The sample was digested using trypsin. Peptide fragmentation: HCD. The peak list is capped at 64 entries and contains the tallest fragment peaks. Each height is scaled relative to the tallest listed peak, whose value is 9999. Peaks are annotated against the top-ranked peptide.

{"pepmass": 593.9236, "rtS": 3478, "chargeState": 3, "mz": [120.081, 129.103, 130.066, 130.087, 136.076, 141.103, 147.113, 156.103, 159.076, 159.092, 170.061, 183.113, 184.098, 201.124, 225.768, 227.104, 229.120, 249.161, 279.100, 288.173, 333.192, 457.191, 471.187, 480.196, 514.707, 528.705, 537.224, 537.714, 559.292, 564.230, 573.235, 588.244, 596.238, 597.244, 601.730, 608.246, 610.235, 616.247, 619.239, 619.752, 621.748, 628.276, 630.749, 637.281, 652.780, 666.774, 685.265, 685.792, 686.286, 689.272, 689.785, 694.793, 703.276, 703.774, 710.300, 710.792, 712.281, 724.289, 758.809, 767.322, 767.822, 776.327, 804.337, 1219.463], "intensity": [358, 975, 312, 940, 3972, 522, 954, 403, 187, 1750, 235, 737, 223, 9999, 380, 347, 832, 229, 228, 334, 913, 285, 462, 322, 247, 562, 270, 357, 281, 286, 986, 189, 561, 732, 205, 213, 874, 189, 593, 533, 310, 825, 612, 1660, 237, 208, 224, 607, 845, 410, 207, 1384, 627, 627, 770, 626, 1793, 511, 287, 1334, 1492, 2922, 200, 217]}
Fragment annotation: 129.103 y1-H2O; 130.087 y1-NH3; 136.076 immonium Y; 147.113 y1; 159.092 immonium W; 201.124 a2; 229.120 b2; 279.100 YD internal; 333.192 y2; 528.705 y9-NH3(2+); 537.224 y9(2+); 588.244 p-NH3(3+); 628.276 y11-H2O(2+); 637.281 y11(2+); 685.792 y12-H2O(2+); 686.286 y12-NH3(2+); 694.793 y12(2+); 767.322 y13-H2O(2+); 767.822 y13-NH3(2+); 776.327 y13(2+)
Sequence: DLYDSIAAGNYPEWK + a calcium ion in place of two protons (+37.947 Da) (site open)
Conf.: probable
Could also be: nothing close
Observed mass: 1778.749 Da